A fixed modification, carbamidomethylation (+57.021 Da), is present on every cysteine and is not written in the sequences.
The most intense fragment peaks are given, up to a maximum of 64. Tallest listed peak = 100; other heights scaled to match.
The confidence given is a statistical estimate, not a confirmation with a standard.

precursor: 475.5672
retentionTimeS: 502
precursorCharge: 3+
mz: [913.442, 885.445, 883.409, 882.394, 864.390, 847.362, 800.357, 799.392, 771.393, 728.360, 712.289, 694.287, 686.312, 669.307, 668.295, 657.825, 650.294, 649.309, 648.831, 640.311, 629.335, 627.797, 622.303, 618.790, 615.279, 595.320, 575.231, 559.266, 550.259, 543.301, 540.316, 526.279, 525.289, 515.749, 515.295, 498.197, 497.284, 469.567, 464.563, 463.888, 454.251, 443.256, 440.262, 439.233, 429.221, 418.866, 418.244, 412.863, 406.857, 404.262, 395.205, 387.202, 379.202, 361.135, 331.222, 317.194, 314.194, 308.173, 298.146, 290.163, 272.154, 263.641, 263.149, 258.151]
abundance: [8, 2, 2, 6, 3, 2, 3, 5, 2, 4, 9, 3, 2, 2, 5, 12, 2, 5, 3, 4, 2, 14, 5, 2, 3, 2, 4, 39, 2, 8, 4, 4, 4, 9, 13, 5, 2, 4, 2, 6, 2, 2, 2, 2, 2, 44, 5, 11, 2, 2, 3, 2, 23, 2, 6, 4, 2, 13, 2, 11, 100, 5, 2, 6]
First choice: GLHSTGDVDPDRR (confidence 99%)
PTMs: none | Error: -0.4 ppm | Share of listed intensity explained: 69% | Order not shown by the fragments: G1-L2, T5-D7, V8-D9, P10-D11
Fragment ions:
- 331.222: y2
- 543.301: y4
- 272.154: y4²⁺
- 379.202: y6²⁺
- 515.749: y9²⁺
- 559.266: y10²⁺
- 627.797: y11²⁺
- 418.866: y11³⁺
- 308.173: b3
- 395.205: b4
- 668.295: b7
- 882.394: b9
- 314.194: y2-NH3
- 429.221: y3-NH3
- 525.289: y4-H2O
- 526.279: y4-NH3
- 263.149: y4-H2O²⁺
- 263.641: y4-NH3²⁺
- 640.311: y5-H2O
- 550.259: y10-H2O²⁺
- 618.790: y11-H2O²⁺
- 290.163: b3-H2O
- 650.294: b7-H2O
- 864.390: b9-H2O
- 469.567: precursor-H2O³⁺
- 361.135: internal STGD
- 439.233: internal LHST

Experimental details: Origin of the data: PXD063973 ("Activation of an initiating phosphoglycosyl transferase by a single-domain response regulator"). Sampled organism(s): Myxococcus xanthus DK 1622. Cleavage enzyme: trypsin. Instrument: Orbitrap Exploris 480; fragmentation: HCD.